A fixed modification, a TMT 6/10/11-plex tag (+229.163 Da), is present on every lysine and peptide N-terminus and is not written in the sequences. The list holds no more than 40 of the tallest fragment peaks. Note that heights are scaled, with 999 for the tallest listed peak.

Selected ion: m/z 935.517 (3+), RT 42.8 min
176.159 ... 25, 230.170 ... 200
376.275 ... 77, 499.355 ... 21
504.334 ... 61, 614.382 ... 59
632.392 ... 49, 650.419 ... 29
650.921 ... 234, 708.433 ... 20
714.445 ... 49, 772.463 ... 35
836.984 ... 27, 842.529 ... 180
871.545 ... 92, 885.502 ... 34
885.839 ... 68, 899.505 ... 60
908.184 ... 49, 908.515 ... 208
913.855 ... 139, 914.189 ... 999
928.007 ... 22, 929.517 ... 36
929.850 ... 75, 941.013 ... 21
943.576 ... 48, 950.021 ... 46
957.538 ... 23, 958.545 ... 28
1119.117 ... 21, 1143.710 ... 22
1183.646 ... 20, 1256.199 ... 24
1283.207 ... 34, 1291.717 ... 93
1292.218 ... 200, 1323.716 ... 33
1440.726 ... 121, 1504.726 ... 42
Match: IRDQM[+15.9949]AATEQDKTPLQQK [99%]
Modified residues: oxidation on M5; Share of listed intensity explained: 64%; Cleavages seen: 12 of 17; Protein: Calcium-transporting ATPase (ATP2A1, A0A5F5PZQ9); Residues: 235-252; Organism: Equus caballus; Neutral mass: 2803.529 Da
Annotated peaks:
914.189,precursor-CH4SO+++
650.921,y7++
230.170,intact tag
842.529,y5
1440.726,b11-CH4SO
376.275,y1
929.850,precursor-NH3+++
504.334,y2
614.382,b3
632.392,y3
943.576,y6
1504.726,b11
929.517,precursor-H2O+++
772.463,y9++
958.545,y13++
836.984,y10++
499.355,b2
708.433,y8++

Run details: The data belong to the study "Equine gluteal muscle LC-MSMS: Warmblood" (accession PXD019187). The biological material was derived from Equus caballus. Recorded for this sample: strain: Warmblood; material: gluteus medius muscle; mixed groups: myofibrillar myopathy and control horses in one TMT10 set; extract: RIPA buffer protein extract, tryptic peptides. Peptides were produced with trypsin as the protease. The instrument was Q Exactive HF.